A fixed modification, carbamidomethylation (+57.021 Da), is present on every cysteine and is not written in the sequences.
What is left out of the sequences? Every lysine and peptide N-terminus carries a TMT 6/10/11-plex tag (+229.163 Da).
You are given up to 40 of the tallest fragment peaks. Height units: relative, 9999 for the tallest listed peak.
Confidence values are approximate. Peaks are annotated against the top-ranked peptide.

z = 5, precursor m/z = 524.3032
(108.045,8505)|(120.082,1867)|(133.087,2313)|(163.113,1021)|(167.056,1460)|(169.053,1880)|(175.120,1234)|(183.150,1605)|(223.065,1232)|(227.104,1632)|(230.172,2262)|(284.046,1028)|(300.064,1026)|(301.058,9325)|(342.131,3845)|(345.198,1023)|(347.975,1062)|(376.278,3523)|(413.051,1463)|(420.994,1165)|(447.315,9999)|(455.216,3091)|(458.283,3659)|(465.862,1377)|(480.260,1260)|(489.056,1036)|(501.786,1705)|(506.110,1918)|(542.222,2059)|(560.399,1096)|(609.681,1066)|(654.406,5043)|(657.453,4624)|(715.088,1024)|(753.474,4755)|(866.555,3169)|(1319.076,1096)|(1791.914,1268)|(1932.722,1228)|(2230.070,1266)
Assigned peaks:
| m/z | ion |
|---|---|
| 447.315 | y2 |
| 654.406 | b4 |
| 753.474 | b5 |
| 657.453 | y4 |
| 342.131 | internal PED |
| 458.283 | b2 |
| 376.278 | y1 |
| 866.555 | b6 |
| 455.216 | internal LPED |
| 230.172 | cleaved tag |
| 542.222 | internal PDGTGN |
| 560.399 | y3 |
| 345.198 | b1 |
Peptide candidates:
1. DLPVVLPEDLVPDGTGNPLAK [0.90]
PTMs: only the fixed ones
Chemical formula: C113[13C]8H199N25[15N]2O36
Calculated mass: 2616.4780 Da
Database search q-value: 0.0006
Species: Cupriavidus necator
Stretches of unproven order: P3-V4, P7-N17

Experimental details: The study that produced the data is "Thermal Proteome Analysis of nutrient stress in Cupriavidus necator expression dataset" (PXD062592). This sample is of Cupriavidus necator H16 origin. Sample details: strain: H16; material: cells. Proteins were proteolysed with trypsin. Acquisition was done on Q Exactive. Peaks come from MaxQuant's processed lists, in which most multiply charged fragments are given as 1+.